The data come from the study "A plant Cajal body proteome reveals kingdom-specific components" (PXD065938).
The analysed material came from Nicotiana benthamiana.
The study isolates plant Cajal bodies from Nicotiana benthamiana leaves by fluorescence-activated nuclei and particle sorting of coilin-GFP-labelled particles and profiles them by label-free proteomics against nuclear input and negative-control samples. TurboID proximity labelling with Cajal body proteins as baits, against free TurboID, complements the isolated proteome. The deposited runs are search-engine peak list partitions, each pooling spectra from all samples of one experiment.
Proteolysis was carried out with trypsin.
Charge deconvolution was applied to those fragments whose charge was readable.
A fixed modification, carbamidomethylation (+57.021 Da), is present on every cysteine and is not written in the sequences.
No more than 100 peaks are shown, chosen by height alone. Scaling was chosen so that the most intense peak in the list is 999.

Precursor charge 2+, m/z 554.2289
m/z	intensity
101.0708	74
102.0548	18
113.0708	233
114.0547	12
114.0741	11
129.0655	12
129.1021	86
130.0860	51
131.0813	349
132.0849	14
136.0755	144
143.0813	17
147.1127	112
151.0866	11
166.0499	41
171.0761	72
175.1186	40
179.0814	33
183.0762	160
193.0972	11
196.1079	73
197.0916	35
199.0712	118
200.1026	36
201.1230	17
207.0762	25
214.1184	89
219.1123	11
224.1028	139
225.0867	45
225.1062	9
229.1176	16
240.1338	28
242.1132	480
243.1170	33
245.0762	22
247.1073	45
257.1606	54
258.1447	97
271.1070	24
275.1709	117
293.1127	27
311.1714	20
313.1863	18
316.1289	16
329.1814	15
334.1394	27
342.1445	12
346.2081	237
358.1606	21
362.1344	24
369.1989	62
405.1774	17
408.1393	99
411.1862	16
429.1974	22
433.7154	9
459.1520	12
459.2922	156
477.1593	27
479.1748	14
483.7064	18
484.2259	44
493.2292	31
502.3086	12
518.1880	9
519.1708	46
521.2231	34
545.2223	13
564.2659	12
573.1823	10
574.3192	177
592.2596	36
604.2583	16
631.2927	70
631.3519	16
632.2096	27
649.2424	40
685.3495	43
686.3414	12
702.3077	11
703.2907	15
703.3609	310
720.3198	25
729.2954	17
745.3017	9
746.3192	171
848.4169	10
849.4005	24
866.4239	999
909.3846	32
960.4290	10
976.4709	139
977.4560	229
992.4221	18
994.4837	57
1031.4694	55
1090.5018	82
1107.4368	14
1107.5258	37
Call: [+26.0157]-DGYDFDGHR (35%)
Measured neutral mass: 1106.443 Da
Identified fragments: 175.1186: y1+, 369.1989: y3+, 484.2259: y4+, 631.2927: y5+, 746.3192: y6+, 909.3846: y7+, 483.7064: y8++, 199.0712: b2+, 362.1344: b3+, 477.1593: b4+, 729.2954: y6-NH3+, 459.1520: b4-H2O+, 114.0547: a1+, 171.0761: a2+, 334.1394: a3+, 545.2223: prec-H2O++, 136.0755: imm(Y)